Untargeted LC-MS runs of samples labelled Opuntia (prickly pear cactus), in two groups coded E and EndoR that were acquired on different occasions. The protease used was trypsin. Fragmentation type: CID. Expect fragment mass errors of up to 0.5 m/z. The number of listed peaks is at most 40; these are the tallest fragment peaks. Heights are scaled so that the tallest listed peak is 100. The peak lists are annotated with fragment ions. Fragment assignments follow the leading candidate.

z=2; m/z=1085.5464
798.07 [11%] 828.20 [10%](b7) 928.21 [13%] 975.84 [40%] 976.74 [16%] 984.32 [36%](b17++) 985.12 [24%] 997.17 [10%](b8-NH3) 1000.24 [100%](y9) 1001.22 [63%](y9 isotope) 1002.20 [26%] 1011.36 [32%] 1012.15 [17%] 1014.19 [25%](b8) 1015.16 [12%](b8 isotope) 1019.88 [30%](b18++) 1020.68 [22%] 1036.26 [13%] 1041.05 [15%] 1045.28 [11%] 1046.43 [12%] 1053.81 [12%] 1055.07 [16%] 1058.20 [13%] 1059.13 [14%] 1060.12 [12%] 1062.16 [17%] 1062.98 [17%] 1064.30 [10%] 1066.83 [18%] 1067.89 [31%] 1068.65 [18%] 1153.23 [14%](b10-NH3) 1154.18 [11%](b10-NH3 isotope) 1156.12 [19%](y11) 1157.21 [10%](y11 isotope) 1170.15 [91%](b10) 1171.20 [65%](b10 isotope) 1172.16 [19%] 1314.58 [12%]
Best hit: DKEDILNWGVPNNIDMIAL (0.70)